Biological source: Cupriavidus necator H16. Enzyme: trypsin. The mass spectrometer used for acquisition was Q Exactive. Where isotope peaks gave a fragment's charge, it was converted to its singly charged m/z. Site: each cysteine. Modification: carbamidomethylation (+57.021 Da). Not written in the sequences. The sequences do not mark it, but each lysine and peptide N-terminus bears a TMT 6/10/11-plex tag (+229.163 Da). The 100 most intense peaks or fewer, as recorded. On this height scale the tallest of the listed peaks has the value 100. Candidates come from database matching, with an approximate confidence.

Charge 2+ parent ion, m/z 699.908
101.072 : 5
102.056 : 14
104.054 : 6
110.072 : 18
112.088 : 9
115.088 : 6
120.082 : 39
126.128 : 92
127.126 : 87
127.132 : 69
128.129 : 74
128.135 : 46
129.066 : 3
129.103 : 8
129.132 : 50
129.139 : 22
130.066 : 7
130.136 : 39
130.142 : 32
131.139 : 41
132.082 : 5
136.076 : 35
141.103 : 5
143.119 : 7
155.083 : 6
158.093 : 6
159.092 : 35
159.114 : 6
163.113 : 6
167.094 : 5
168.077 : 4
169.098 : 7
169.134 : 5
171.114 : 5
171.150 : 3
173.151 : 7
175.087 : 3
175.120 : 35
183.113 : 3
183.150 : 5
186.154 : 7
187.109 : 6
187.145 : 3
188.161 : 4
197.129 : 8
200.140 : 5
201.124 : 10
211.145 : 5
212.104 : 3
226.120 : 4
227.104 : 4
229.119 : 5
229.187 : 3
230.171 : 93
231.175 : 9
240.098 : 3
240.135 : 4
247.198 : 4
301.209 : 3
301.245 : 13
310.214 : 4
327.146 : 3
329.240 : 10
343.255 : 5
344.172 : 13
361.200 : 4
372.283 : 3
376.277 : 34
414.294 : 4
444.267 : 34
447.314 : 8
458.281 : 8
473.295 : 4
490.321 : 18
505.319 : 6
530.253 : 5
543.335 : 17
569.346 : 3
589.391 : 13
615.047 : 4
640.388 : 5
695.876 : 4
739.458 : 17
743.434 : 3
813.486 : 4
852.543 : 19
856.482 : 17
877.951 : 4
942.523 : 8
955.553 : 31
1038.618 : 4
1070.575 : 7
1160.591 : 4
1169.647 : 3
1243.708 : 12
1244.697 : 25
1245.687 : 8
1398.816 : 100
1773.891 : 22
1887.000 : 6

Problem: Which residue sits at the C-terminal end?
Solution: Arginine (R).

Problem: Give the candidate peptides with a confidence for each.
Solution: VDVPVLWWR (near certain, 99%)

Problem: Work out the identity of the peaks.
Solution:
112.088 → Imm-R-NH3
126.128 → tag reporter
127.126 → tag reporter
127.132 → tag reporter
128.129 → tag reporter
128.135 → tag reporter
129.132 → tag reporter
129.139 → tag reporter
130.136 → tag reporter
130.142 → tag reporter
131.139 → tag reporter
158.093 → y1-NH3
159.092 → Imm-W
175.120 → y1
230.171 → cleaved tag
231.175 → cleaved tag+i
301.245 → a1
310.214 → int. PVL
329.240 → b1
344.172 → y2-NH3
361.200 → y2
444.267 → b2
530.253 → y3-NH3
543.335 → b3
640.388 → b4
739.458 → b5
852.543 → b6
856.482 → y6
955.553 → y7
1038.618 → b7
1070.575 → y8
1398.816 → prec

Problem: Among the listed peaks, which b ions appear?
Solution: b1, b2, b3, b4, b5, b6 and b7.

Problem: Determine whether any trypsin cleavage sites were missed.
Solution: None present.

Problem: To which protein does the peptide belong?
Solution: Aerobic-type carbon monoxide dehydrogenase homolog, large subunit (coxL2, Q0KDS2), residues 540 to 548.